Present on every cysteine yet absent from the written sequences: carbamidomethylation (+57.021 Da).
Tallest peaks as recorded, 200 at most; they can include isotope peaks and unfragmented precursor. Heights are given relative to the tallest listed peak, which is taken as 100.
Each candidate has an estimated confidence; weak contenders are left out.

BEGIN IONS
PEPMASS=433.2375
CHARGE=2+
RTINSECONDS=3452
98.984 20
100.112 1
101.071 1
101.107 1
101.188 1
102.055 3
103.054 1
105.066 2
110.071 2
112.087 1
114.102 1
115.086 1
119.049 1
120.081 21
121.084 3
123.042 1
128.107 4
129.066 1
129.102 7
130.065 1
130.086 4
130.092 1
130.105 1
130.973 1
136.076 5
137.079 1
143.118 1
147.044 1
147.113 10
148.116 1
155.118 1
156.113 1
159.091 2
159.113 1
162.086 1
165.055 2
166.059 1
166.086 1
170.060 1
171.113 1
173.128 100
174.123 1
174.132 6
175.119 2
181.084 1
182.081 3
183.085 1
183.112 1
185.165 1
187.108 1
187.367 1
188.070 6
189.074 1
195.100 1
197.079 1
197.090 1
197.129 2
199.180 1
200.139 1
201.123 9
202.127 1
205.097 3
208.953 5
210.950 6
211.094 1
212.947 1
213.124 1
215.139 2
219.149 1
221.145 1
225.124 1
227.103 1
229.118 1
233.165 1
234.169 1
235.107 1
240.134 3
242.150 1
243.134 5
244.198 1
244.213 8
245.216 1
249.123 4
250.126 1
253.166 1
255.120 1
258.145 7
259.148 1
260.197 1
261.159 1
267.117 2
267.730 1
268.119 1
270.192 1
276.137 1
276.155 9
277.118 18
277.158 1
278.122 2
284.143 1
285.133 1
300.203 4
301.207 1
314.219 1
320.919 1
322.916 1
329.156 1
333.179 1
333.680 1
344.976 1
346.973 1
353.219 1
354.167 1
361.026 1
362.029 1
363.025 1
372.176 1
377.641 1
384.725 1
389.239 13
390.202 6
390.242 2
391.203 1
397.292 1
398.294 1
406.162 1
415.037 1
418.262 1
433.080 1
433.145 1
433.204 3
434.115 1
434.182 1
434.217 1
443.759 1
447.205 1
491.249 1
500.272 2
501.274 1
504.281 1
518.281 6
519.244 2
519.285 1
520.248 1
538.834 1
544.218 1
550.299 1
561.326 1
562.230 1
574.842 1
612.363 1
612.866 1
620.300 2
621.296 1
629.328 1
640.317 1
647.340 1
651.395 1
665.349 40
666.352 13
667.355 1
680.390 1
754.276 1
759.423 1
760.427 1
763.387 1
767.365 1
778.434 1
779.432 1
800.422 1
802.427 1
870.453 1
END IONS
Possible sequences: {"SIFELEK": "95%"}
Formula: C40H64N8O13
Calculated monoisotopic mass: 864.4593 Da
Precursor error: +1.3 ppm
Explained intensity: 67%
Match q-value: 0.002
Annotation:
mz,ion
101.107,imm K
102.055,imm E
120.081,imm F
121.084,imm F isotope
129.102,y1-H2O+
130.086,y1-NH3+
147.113,y1+
148.116,y1+ isotope
173.128,a2+
174.132,a2+ isotope
183.112,b2-H2O+
201.123,b2+
202.127,b2+ isotope
215.139,int. EL-CO
225.124,int. EL-H2O
233.165,int. IF-CO
234.169,int. IF-CO isotope
243.134,int. EL
249.123,int. FE-CO
250.126,int. FE-CO isotope
258.145,y2-H2O+
259.148,y2-H2O+ isotope
261.159,int. IF
276.155,y2+
277.118,int. FE
277.158,y2+ isotope
278.122,int. FE isotope
333.179,y5++
333.680,y5++ isotope
354.167,int. ELE-H2O
372.176,int. ELE
389.239,y3+
390.202,int. IFE
390.242,y3+ isotope
391.203,int. IFE isotope
500.272,y4-H2O+
501.274,y4-H2O+ isotope
518.281,y4+
519.244,int. FELE
519.285,y4+ isotope
520.248,int. FELE isotope
647.340,y5-H2O+
665.349,y5+
666.352,y5+ isotope
667.355,y5+ 2nd isotope
760.427,y6-H2O+
778.434,y6+
779.432,y6+ isotope

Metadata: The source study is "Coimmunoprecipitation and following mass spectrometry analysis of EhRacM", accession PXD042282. Taxonomy: Entamoeba histolytica HM-1:IMSS. The sample: strain: HM-1:IMSS; material: trophozoites; genotype: HA-EhRacM overexpression; treatment: DSP crosslinking; medium: BIS medium; extract: anti-HA co-immunoprecipitation eluate. The protease here was trypsin. The experiment used Orbitrap Fusion Lumos as its mass spectrometer.